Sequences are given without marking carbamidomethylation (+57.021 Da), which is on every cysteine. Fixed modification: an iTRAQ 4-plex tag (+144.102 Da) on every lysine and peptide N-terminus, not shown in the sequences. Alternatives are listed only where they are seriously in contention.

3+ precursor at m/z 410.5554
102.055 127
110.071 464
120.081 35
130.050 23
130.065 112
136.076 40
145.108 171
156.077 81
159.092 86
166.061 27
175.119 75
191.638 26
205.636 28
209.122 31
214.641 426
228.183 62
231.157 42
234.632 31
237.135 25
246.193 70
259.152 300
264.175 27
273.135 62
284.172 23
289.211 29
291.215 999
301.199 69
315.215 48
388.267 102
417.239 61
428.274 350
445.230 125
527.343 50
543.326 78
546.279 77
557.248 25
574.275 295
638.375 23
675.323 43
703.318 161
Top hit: NWEEVHK (99%)
Mods: only the fixed ones
Calculated monoisotopic mass: 1228.6444 Da
Precursor error: -0.0 ppm
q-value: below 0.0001
Source protein: Enkurin (Enkur, Q6SP97)
Measured neutral mass: 1228.644 Da
Order taken from the database: none
Fragment matches: 102.055 -> imm E | 110.071 -> imm H | 145.108 -> whole tag | 159.092 -> imm W | 214.641 -> y2++ | 231.157 -> a1 | 237.135 -> int(VH) | 259.152 -> b1 | 264.175 -> y3++ | 291.215 -> y1 | 417.239 -> a2 | 428.274 -> y2 | 445.230 -> b2 | 527.343 -> y3 | 546.279 -> a3 | 557.248 -> b3-NH3 | 574.275 -> b3 | 638.375 -> y4-H2O | 675.323 -> a4 | 703.318 -> b4

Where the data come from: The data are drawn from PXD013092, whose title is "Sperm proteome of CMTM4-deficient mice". Sample origin: Mus musculus. Recorded for this sample: material: sperm; itraq mix: Cmtm4 knockout and wild type. Protein cleavage by trypsin. The mass spectrometer used for acquisition was Q Exactive.